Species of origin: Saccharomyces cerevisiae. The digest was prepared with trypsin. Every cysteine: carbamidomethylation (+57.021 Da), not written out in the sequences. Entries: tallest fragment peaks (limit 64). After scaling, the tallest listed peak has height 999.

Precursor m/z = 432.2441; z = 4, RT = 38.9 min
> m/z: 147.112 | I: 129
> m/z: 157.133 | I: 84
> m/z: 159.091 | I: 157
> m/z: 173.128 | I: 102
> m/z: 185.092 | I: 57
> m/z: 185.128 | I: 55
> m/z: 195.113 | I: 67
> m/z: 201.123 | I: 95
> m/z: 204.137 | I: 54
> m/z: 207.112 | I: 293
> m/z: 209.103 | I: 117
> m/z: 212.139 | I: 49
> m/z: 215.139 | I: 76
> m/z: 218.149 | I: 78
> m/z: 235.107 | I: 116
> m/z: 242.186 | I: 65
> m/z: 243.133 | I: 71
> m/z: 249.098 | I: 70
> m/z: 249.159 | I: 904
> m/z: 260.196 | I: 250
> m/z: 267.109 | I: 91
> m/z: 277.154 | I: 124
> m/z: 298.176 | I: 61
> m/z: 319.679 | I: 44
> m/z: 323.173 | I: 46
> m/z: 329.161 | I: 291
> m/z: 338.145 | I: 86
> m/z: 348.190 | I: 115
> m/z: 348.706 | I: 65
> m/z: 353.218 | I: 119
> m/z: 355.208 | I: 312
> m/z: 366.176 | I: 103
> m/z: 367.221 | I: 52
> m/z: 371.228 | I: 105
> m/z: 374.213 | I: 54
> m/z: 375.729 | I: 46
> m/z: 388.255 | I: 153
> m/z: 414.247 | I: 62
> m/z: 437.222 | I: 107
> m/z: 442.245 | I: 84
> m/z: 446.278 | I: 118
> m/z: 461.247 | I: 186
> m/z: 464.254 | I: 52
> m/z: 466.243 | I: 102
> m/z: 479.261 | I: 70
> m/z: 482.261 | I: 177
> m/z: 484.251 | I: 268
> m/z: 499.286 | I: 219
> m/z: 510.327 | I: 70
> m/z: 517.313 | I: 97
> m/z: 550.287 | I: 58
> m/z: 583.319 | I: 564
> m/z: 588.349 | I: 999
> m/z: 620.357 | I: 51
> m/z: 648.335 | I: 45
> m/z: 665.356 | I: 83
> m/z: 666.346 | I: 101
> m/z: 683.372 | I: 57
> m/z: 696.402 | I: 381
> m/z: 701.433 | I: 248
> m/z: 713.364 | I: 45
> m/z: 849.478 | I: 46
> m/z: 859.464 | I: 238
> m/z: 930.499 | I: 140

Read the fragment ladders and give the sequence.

The precursor at m/z 432.2441, charge 4+, has a neutral mass of 1724.947 Da.

Take water plus a proton (19.018) as the start and read the y series from the C-terminus:
y1 147.112: +128.094 = K
y2 218.149: +71.037 = A
y3 355.208: +137.059 = H
y4 484.251: +129.043 = E
y5 583.319: +99.068 = V
y6 696.402: +113.083 = L/I
y7 859.464: +163.062 = Y
y8 930.499: +71.035 = A
The gap from the last y ion to the whole peptide (MH+) is 795.46, which corresponds to residues left unassigned

b series (read from the N-terminus; start 1.007, a proton):
b2 242.186: +241.179 = a gap that could be K + L/I
b3 371.228: +129.042 = E
b4 499.286: +128.058 = Q
b6 683.372: +184.086 = a gap that could be P + S

From b 683.372, y 930.499 and the neutral mass: 113.09 = L/I

What the steps support is <gap 241.179>EQ<gap 184.086>LAYLVEHAK; they leave the rest open. Mass does not tell L from I, so L stands for either.

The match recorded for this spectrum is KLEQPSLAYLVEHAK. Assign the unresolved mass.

- KL: calculated 241.179, observed 241.179
- PS: calculated 184.085, observed 184.086
Calculated mass 1724.946 Da; observed 1724.947 Da.

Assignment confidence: 99%
Peak assignments: y1 = 147.112, y5^3 = 195.113, y2-NH3 = 201.123, y2 = 218.149, b2 = 242.186, internal PSL = 298.176, internal EHA = 338.145, internal LAY = 348.190, y6^2 = 348.706, b3-H2O = 353.218, y3 = 355.208, internal VEH = 366.176, b3 = 371.228, y4-H2O = 466.243, internal LVEH = 479.261, b4-NH3 = 482.261, y4 = 484.251, b4 = 499.286, y5 = 583.319, b6-H2O = 665.356, b6-NH3 = 666.346, b6 = 683.372, y6 = 696.402, b8-H2O = 849.478, y7 = 859.464, y8 = 930.499